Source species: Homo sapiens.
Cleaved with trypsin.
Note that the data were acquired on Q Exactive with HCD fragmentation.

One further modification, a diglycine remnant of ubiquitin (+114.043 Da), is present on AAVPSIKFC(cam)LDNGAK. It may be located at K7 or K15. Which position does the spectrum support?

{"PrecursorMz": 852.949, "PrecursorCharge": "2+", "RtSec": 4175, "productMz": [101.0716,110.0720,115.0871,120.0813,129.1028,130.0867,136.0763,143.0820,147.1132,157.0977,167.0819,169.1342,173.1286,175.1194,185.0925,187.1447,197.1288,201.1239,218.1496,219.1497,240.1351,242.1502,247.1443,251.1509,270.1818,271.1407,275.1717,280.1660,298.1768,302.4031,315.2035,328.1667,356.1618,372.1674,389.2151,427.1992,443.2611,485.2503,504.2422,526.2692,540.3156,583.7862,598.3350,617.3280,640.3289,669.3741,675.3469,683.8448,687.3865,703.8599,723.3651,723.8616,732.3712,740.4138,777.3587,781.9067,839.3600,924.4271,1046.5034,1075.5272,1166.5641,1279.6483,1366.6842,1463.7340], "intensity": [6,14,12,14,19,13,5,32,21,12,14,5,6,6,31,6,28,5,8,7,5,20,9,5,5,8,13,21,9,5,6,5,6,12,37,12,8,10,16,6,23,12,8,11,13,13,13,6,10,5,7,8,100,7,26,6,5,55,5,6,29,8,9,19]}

The site turns out to be K7: AAVPSIK(gg)FC(cam)LDNGAK. Looking at y1 at 147.1132, y7 at 777.3587 and y8 at 924.4271, the match is with K7, not with K15.

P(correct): 90%
Ion assignments: 115.0871: a2; 120.0813: immonium F; 129.1028: y1-H2O; 130.0867: y1-NH3; 143.0820: b2; 147.1132: y1; 157.0977: int PS-CO; 167.0819: int PS-H2O; 169.1342: int VP-CO; 185.0925: int PS; 197.1288: int VP; 201.1239: y2-NH3; 218.1496: y2; 242.1502: b3; 275.1717: y3; 280.1660: int PSI-H2O; 298.1768: int PSI; 389.2151: y4; 443.2611: int SIK(gg); 504.2422: y5; 540.3156: int PSIK(gg); 583.7862: y9²⁺; 617.3280: y6; 640.3289: y10²⁺; 683.8448: y11²⁺; 687.3865: int PSIK(gg)F; 723.3651: y12-H2O²⁺; 723.8616: y12-NH3²⁺; 732.3712: y12²⁺; 777.3587: y7; 781.9067: y13²⁺; 924.4271: y8; 1166.5641: y9; 1279.6483: y10; 1366.6842: y11; 1463.7340: y12